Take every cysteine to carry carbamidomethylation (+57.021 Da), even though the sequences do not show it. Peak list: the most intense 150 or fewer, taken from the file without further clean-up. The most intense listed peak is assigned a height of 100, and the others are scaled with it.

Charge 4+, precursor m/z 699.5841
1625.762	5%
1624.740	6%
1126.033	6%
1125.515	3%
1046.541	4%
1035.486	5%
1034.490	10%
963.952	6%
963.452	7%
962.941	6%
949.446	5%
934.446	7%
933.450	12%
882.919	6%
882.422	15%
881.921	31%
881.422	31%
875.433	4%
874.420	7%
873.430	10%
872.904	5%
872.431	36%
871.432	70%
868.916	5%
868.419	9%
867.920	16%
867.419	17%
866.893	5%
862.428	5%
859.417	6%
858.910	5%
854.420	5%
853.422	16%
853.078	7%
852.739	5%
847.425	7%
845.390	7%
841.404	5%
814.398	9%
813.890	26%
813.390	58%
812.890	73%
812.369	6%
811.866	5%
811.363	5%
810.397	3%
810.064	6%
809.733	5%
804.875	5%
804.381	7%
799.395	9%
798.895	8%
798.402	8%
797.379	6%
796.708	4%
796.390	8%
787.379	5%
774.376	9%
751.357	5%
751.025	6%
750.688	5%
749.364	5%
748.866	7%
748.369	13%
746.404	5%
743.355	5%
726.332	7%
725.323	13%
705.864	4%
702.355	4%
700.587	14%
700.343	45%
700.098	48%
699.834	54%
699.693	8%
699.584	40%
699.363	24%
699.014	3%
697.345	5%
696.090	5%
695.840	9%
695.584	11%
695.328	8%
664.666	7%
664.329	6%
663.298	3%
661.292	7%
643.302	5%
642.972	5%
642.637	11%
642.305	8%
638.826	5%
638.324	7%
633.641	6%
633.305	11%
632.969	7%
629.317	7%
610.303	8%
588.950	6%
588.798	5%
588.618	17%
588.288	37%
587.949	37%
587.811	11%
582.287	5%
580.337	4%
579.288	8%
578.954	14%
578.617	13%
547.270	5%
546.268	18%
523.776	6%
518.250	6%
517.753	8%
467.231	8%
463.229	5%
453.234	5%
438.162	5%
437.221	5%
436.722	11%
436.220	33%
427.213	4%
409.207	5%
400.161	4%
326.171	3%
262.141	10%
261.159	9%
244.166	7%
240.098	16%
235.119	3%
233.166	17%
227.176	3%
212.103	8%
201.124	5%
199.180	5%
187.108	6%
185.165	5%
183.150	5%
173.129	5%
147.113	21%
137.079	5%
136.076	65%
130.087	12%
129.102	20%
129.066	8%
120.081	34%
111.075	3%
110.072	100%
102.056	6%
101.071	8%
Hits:
1) (pyro)-QQESLARHLQTYGEHYPLDHFDK	99%
Mods: cyclisation to pyroglutamate on the N-terminus
Molecular formula: C125H179N35O39
Mass error: -0.9 ppm
Explained intensity: 73%
From protein: 2-oxoisovalerate dehydrogenase subunit alpha, mitochondrial (BCKDHA, P12694)
Position in protein: 423-445
Taxon: Homo sapiens
Order taken from the database: Q1-Q2, S4-R7, Y12-G13
Peaks accounted for:
* 101.071 = Q immonium
* 102.056 = E immonium
* 110.072 = H immonium
* 111.075 = H immonium 13C
* 120.081 = F immonium
* 129.102 = y1-H2O+
* 130.087 = y1-NH3+
* 136.076 = Y immonium
* 137.079 = Y immonium 13C
* 147.113 = y1+
* 173.129 = internal SL-CO
* 201.124 = internal SL
* 212.103 = a2+
* 240.098 = b2+
* 262.141 = y2+
* 326.171 = internal PLD
* 400.161 = internal DHF
* 409.207 = y3+
* 427.213 = y7-H2O++
* 436.220 = y7++
* 436.722 = y7++ 13C
* 437.221 = y7++ 13C2
* 438.162 = b4-H2O+
* 463.229 = internal PLDH
* 467.231 = b8++
* 517.753 = y8++
* 518.250 = y8++ 13C
* 523.776 = b9++
* 546.268 = y4+
* 547.270 = y4+ 13C
* 587.811 = b10++
* 587.949 = b15+++
* 588.288 = b15+++ 13C
* 588.618 = b15+++ 13C2
* 588.950 = b15+++ 13C3
* 629.317 = b11-H2O++
* 638.324 = b11++
* 638.826 = b11++ 13C
* 642.305 = b16+++
* 642.637 = b16+++ 13C
* 642.972 = b16+++ 13C2
* 643.302 = b16+++ 13C3
* 661.292 = y5+
* 695.328 = precursor-NH3++++
* 695.584 = precursor-NH3++++ 13C
* 695.840 = precursor-NH3++++ 13C2
* 696.090 = precursor-NH3++++ 13C3
* 699.584 = precursor++++
* 699.834 = precursor++++ 13C
* 725.323 = internal PLDHFD
* 726.332 = internal PLDHFD 13C
* 748.369 = b13++
* 748.866 = b13++ 13C
* 749.364 = b13++ 13C2
* 750.688 = b19+++
* 751.025 = b19+++ 13C
* 751.357 = b19+++ 13C2
* 774.376 = y6+
* 796.390 = b7+
* 804.381 = b14-NH3++
* 809.733 = y20+++
* 810.064 = y20+++ 13C
* 810.397 = y20+++ 13C2
* 811.363 = y13++
* 811.866 = y13++ 13C
* 812.369 = y13++ 13C2
* 812.890 = b14++
* 813.390 = b14++ 13C
* 813.890 = b14++ 13C2
* 814.398 = b14++ 13C3
* 845.390 = b21+++
* 852.739 = y21+++
* 853.078 = y21+++ 13C
* 853.422 = y7-H2O+
* 854.420 = y7-H2O+ 13C
* 866.893 = y14-NH3++
* 871.432 = y7+
* 872.431 = y7+ 13C
* 872.904 = b15-NH3++
* 873.430 = y7+ 13C2
* 881.422 = b15++
* 881.921 = b15++ 13C
* 882.422 = b15++ 13C2
* 882.919 = b15++ 13C3
* 933.450 = b8+
* 934.446 = b8+ 13C
* 962.941 = b16++
* 963.452 = b16++ 13C
* 963.952 = b16++ 13C2
* 1034.490 = y8+
* 1035.486 = y8+ 13C
* 1046.541 = b9+
* 1125.515 = b19++
* 1624.740 = b14+

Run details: The sample was taken from Homo sapiens. Conditions of this sample: method: Q Exactive, LC-MS/MS. The proteins had been digested by trypsin. Fragmentation | HCD.